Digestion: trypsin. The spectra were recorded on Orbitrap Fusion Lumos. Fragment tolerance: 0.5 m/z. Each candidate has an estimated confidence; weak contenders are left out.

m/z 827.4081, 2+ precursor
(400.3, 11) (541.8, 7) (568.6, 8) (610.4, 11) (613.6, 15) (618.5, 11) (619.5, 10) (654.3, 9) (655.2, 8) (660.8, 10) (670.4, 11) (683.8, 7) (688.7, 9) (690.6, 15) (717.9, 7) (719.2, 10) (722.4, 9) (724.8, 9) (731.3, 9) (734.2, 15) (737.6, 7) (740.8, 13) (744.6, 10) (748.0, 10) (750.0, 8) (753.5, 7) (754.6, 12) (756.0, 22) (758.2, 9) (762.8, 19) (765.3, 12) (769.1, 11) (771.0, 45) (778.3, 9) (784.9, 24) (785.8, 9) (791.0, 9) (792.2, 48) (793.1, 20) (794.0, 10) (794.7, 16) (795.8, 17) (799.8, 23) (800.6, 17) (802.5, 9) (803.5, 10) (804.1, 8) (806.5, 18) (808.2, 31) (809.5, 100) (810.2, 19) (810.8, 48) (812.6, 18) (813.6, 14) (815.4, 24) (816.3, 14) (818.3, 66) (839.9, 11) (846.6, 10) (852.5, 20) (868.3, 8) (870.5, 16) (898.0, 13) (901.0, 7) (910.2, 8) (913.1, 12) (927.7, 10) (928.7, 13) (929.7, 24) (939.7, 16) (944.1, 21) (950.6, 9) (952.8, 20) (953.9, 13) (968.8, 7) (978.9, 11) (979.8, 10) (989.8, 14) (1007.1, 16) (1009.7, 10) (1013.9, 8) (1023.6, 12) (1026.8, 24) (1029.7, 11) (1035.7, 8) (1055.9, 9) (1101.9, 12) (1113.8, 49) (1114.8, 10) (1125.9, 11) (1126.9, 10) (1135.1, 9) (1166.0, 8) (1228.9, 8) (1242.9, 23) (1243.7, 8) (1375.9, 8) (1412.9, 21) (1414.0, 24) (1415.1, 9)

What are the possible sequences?
1. LQGLESSSSEFNVTR: 99%

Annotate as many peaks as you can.
541.8 b5
610.4 b6-H2O
618.5 y5-H2O
771.0 y14++
802.5 b8
818.3 p-H2O++
852.5 y7
939.7 y8
1026.8 y9
1113.8 y10
1114.8 y10 isotope
1166.0 b11
1242.9 y11
1412.9 y13
1414.0 y13 isotope

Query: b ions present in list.
b5, b8 and b11.